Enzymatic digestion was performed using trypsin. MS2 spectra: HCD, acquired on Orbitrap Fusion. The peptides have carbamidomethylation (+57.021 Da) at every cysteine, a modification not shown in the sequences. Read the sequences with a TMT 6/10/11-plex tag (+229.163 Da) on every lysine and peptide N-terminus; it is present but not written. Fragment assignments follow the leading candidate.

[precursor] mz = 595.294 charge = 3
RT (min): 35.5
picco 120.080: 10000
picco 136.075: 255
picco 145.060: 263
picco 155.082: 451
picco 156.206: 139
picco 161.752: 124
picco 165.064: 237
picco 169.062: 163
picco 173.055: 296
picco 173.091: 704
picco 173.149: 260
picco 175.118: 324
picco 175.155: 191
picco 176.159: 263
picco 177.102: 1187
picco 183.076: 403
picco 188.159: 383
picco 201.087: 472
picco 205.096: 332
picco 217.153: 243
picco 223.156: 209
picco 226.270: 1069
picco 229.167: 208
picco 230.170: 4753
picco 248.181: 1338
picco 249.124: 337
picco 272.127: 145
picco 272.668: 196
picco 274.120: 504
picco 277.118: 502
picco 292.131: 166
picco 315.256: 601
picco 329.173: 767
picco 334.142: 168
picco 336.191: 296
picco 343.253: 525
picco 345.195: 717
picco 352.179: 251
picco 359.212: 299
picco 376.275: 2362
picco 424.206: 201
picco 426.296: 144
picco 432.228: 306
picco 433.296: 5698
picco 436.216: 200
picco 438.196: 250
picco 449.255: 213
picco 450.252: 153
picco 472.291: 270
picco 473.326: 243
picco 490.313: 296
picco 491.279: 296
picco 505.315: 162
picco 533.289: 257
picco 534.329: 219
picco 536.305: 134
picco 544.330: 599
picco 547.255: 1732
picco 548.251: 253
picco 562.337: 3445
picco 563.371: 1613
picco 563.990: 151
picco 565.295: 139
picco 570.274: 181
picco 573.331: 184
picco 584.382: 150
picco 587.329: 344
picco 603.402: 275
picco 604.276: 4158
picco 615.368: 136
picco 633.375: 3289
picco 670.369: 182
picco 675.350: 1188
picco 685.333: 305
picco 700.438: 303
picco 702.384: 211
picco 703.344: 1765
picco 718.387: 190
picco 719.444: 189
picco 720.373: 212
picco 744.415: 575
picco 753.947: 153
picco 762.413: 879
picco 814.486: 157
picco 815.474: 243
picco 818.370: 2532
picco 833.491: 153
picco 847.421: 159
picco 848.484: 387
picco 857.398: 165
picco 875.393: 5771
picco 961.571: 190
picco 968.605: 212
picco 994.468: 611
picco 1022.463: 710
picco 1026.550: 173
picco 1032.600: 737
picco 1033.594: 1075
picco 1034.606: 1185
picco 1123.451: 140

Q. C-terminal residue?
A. Lysine, i.e. K.

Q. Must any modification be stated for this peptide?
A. No, there is none to report.

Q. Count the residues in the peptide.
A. 13 residues in total.

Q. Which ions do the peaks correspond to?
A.
- 376.275: y1 +K
- 433.296: y2 +G
- 217.153: y2 2+
- 562.337: y3 +E
- 633.375: y4 +A
- 762.413: y5 +E
- 345.195: b1 +D
- 432.228: b2 +S
- 547.255: b3 +D
- 604.276: b4 +G
- 703.344: b5 +V
- 818.370: b6 +D
- 875.393: b7 +G
- 1022.463: b8 +F
- 544.330: y3-H2O
- 272.668: y3-H2O 2+
- 615.368: y4-H2O
- 685.333: b5-H2O
- 675.350: a5
- 994.468: a8
- 145.060: internal-DG-CO
- 173.055: internal-DG
- 173.091: internal-EA-CO
- 177.102: internal-GF-CO
- 183.076: internal-EA-H2O
- 201.087: internal-EA
- 205.096: internal-GF
- 249.124: internal-FE-CO
- 277.118: internal-FE
- 334.142: internal-GFE
- 120.080: Imm-F
- 230.170: whole tag

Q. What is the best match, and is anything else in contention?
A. DSDGVDGFEAEGK
Posterior probability: 99%
Competing matches: none

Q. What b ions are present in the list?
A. b1, b2, b3, b4, b5, b6, b7 and b8.

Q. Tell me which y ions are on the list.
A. y1, y2, y3, y4 and y5.